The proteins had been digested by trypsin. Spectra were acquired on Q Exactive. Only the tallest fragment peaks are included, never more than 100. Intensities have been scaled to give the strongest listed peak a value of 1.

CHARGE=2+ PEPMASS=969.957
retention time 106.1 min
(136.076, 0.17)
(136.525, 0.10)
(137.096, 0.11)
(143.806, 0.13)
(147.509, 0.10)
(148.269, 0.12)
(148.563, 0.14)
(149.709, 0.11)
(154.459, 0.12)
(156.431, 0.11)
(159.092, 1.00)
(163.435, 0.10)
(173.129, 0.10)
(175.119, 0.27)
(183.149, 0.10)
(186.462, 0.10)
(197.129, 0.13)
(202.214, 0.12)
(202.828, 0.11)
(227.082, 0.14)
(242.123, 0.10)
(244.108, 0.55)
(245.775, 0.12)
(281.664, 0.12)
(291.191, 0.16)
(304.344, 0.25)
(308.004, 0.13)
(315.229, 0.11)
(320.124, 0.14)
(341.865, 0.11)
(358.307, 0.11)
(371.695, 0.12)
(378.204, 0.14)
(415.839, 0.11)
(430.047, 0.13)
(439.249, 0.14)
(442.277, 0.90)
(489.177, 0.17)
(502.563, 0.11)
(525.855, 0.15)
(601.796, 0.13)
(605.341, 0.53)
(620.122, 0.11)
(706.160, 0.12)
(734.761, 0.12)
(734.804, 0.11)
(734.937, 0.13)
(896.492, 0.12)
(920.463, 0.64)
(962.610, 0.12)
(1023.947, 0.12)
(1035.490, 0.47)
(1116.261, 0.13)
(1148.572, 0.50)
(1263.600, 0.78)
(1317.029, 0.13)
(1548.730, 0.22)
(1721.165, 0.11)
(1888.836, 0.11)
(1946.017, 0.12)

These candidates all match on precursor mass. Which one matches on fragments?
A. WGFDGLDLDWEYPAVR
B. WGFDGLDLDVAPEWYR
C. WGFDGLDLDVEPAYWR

A: WGFDGLDLDWEYPAVR.

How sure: 0.99
Assignments:
m/z 136.076: imm(Y)
m/z 159.092: imm(W)
m/z 175.119: y1
m/z 244.108: b2
m/z 320.124: GFD internal
m/z 442.277: y4
m/z 605.341: y5
m/z 920.463: y7
m/z 1035.490: y8
m/z 1148.572: y9
m/z 1263.600: y10
m/z 1548.730: y13